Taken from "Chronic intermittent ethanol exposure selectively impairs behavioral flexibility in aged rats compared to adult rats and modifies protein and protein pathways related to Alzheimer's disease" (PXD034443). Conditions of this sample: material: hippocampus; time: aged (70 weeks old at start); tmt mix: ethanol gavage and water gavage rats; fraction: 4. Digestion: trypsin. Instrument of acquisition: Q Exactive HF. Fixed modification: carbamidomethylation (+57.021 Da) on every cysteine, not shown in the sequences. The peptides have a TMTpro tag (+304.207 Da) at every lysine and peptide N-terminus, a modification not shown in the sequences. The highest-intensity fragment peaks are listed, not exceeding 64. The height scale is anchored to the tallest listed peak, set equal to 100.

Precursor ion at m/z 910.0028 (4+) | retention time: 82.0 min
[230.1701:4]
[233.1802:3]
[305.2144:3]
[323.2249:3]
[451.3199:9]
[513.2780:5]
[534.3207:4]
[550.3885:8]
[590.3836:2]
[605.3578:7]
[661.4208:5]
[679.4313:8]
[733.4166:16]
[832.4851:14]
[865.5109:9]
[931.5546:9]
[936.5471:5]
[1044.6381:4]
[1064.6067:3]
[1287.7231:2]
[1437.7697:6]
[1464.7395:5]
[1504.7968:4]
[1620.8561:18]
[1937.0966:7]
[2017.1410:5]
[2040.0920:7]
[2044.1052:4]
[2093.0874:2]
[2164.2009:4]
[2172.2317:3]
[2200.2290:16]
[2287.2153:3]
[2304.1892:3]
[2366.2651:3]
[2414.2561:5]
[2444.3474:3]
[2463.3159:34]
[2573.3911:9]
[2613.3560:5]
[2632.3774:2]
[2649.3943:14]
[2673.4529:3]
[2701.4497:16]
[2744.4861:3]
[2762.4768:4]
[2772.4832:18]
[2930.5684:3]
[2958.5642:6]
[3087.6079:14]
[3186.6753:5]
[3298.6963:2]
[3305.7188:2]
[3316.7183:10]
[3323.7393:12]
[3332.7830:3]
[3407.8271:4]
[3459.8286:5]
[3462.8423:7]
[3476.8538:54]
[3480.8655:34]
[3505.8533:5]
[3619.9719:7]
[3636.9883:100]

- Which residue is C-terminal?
  K = lysine.

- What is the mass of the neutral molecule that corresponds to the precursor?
  3635.982 Da, from (m/z − 1.00728) × 4.

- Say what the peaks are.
  305.2144 tag ion, 451.3199 y1, 550.3885 y2, 590.3836 b3, 661.4208 b4, 679.4313 y3, 865.5109 y4, 936.5471 y5, 1064.6067 y6, 1437.7697 y9, 1620.8561 b12, 2017.1410 y11, 2172.2317 a14, 2200.2290 b14, 2366.2651 y14, 2444.3474 b16, 2573.3911 b17, 2673.4529 a18, 2701.4497 b18, 2744.4861 a19, 2772.4832 b19, 2930.5684 a20, 2958.5642 b20, 3087.6079 b21, 3186.6753 b22, 3636.9883 prec

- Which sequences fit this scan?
  SVVAPVREEYADFKPFEQAWEVK (prob. 99%)

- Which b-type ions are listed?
  b3, b4, b12, b14, b16, b17, b18, b19, b20, b21 and b22.

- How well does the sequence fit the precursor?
  The calculated m/z equals 910.0025; accordingly, the error equals +0.3 ppm.

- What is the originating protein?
  Reticulon-4 (Rtn4, Q9JK11), residues 357 to 379.